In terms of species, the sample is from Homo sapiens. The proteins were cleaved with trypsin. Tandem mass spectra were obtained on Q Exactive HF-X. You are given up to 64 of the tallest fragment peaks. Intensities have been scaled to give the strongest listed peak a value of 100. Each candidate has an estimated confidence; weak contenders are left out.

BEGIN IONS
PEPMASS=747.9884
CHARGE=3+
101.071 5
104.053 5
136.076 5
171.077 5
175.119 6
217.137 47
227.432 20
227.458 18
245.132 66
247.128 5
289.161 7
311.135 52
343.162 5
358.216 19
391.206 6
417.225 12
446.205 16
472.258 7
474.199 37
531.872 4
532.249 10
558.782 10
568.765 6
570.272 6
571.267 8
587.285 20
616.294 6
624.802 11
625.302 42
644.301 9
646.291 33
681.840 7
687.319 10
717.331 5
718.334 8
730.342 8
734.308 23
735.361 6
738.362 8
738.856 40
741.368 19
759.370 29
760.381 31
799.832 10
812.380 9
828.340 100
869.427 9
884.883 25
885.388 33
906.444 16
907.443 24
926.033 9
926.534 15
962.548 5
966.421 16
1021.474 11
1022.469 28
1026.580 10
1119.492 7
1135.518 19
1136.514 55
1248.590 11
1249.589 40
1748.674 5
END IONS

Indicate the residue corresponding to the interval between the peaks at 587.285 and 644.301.
Spacing 57.016 -> glycine (G), residue mass 57.021.

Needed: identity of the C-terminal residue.
Arginine, i.e. R.

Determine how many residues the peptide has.
19 residues long.

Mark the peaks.
y14++: 828.340
b3: 311.135
b4: 474.199
y15++ isotope: 885.388
y15++: 884.883
y12++: 734.308
b5: 587.285
y16++: 966.421
a4: 446.205
y9++: 558.782
y5: 687.319
y13++: 799.832
b6: 644.301
y1: 175.119
y10++: 616.294
imm(Q): 101.071
imm(Y): 136.076
imm(M): 104.053

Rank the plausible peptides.
[Gln->pyro-Glu]-QAQYLGMSC[Methylthio]DGPFKPDHYR
Probability: 99%
Close rivals: none